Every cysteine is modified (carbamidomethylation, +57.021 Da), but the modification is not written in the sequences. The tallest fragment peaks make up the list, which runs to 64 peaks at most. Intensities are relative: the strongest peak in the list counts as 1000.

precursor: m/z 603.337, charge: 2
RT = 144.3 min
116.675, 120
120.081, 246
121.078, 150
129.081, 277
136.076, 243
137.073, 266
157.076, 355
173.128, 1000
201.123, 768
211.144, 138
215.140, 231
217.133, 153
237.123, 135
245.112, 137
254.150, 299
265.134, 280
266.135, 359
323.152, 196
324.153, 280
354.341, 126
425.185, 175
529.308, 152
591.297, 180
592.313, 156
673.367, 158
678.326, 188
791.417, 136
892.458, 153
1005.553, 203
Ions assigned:
173.128,a(2)
201.123,b(2)
1005.553,y(9)
678.326,y(6)
591.297,y(5)
892.458,y(8)
791.417,y(7)
Peptide: SLLTLSDDLTK [0.99]
Chemical formula: C52H92N12O20
Theoretical neutral mass: 1204.6551 Da
Intensity explained: 36%
Cleavages seen: 5 of 10
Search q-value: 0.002
Protein match: V-type proton ATPase subunit C (LOC112290179, A0A7I4AKH8)
Residues: 52-62
Specificity: one end was not made by the enzyme
Residues whose order the peaks leave open: S1-L2, D7-K11

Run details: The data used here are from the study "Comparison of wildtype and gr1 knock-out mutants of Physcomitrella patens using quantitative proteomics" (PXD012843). Sample organism: Physcomitrium patens. Experimental condition: material: protonema; treatment: high light; time: 1 h; mixed genotypes: wild type background (plastid roGFP2 sensor line) and gr1 knockout. The digest was prepared with trypsin. Note that the data were acquired on Q Exactive with HCD fragmentation.